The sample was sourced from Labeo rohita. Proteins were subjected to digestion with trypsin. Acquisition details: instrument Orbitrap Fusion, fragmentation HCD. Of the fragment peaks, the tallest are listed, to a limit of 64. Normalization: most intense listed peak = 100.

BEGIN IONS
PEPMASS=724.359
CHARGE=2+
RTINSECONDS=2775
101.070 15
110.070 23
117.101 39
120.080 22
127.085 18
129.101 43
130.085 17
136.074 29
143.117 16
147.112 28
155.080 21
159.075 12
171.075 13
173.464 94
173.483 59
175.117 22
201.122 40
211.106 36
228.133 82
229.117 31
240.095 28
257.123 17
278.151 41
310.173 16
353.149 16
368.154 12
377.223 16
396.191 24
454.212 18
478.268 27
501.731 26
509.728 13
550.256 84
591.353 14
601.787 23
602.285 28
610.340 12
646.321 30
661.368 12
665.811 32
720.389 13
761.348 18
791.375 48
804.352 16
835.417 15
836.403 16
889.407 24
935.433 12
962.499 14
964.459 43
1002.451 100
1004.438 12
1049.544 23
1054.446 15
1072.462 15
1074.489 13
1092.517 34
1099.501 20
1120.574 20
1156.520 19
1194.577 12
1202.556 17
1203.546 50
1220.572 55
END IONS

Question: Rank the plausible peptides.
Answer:
1. VQQQEDELTVMK | 0.99

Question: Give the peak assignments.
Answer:
| m/z | ion |
|---|---|
| 101.07 | immonium Q |
| 129.10 | y1-H2O |
| 130.09 | y1-NH3 |
| 147.11 | y1 |
| 211.11 | b2-NH3 |
| 228.13 | b2 |
| 278.15 | y2 |
| 377.22 | y3 |
| 478.27 | y4 |
| 591.35 | y5 |
| 601.79 | y10-H2O++ |
| 602.29 | y10-H2O++ isotope |
| 665.81 | y11-H2O++ |
| 720.39 | y6 |
| 835.42 | y7 |
| 964.46 | y8 |
| 1092.52 | y9 |
| 1202.56 | y10-H2O |
| 1203.55 | y10-NH3 |
| 1220.57 | y10 |